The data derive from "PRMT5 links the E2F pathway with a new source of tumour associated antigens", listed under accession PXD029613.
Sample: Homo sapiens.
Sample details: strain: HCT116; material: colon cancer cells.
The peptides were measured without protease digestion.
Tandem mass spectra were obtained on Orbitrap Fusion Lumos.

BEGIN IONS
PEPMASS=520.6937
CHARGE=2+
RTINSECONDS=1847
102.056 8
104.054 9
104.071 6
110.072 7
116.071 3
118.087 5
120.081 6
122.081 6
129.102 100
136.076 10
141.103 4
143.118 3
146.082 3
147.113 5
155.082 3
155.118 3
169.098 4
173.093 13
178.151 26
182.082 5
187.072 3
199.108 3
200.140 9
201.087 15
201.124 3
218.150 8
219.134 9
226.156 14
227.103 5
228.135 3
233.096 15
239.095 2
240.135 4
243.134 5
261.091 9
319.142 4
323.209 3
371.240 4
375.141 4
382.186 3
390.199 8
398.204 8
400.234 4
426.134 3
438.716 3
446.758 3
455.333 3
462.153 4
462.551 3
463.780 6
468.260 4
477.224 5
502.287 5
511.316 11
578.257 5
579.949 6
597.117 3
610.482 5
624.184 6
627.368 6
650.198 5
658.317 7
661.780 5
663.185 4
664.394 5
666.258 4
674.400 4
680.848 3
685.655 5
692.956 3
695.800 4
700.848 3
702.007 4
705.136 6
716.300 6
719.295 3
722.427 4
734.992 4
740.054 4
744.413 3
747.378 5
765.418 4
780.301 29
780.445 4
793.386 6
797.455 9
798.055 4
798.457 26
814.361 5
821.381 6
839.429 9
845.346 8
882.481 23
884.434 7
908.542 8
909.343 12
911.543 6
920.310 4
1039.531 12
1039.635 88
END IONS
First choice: MENEM(+15.99)AHY (0.90)
Modified residues: oxidation on M5
Formula: C42H61N11O16S2
Precursor error: -1.0 ppm
Share of listed intensity explained: 15%
Bonds covered: 5 of 7
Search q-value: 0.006
Organism: Homo sapiens
Precursor neutral mass: 1039.373 Da
Order taken from the database: E4-A6
Fragment assignments: immonium E at 102.056, immonium M at 104.054, immonium H at 110.072, immonium Y at 136.076, y1 at 182.082, a2 at 233.096, b2 at 261.091, y2 at 319.142, y5 at 666.258, y6-CH4SO at 716.300, y6 at 780.301, y7-CH4SO at 845.346, y7 at 909.343